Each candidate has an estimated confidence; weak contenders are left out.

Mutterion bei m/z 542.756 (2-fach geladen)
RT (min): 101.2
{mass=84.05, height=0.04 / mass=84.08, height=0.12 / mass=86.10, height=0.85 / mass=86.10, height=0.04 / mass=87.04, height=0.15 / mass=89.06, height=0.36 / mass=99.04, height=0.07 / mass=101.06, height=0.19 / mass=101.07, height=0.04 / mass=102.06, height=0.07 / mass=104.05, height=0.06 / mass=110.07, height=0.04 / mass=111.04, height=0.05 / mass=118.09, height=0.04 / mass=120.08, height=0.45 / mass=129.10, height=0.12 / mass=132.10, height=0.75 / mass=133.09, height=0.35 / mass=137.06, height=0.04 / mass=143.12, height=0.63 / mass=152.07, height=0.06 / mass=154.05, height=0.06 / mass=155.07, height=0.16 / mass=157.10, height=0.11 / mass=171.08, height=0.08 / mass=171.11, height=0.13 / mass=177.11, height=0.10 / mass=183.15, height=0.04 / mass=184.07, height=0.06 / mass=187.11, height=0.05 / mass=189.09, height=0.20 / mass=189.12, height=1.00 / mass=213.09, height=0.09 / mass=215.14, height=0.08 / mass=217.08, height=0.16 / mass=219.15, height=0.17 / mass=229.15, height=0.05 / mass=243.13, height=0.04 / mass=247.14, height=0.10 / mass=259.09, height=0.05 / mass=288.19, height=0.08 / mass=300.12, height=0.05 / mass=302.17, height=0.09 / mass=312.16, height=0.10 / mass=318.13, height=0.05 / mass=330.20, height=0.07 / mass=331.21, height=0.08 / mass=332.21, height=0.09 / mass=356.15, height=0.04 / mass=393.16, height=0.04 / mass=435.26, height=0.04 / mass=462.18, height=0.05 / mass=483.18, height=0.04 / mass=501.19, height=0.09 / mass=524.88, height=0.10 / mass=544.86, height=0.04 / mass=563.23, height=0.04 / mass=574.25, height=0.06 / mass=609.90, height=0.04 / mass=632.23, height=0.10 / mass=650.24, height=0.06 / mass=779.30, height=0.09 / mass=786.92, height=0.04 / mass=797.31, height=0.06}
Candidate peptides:
- SETSGGMFVGL	0.99
Modifications: none
Share of listed intensity explained: 56%
Bond coverage: 7 of 10
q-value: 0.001
Order not fixed by the main ion series: S1-E2, S4-G5, G6-M7
Fragment annotation: 132.10 (y_1 +L), 189.12 (y_2 +G), 288.19 (y_3 +V), 435.26 (y_4 +F), 217.08 (b_2 +SE), 318.13 (b_3 +T), 462.18 (b_5 +SG), 650.24 (b_7 +GM), 797.31 (b_8 +F), 171.11 (y_2-H2O), 300.12 (b_3-H2O), 501.19 (b_6-H2O), 632.23 (b_7-H2O), 779.30 (b_8-H2O), 189.09 (a_2), 129.10 (internal VG-CO), 157.10 (internal VG), 219.15 (internal FV-CO), 247.14 (internal FV), 393.16 (internal GGMF), 84.05 (imm. E-H2O), 86.10 (imm. L/I), 102.06 (imm. E), 104.05 (imm. M), 120.08 (imm. F)

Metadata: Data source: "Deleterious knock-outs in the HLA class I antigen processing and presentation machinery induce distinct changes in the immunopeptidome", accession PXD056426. Species sampled: Homo sapiens. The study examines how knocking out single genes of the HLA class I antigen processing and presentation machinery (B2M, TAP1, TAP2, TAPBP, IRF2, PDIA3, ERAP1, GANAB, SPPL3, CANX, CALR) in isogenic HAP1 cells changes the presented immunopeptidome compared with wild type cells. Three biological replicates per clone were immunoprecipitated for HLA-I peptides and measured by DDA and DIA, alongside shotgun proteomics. Experimental condition: strain: HAP1; material: cultured cells; extract: HLA class I immunopeptides (W6/32 immunoprecipitation). The peptides under study were measured in the absence of a protease digestion step. Instrument: Q Exactive HF (fragmentation by HCD).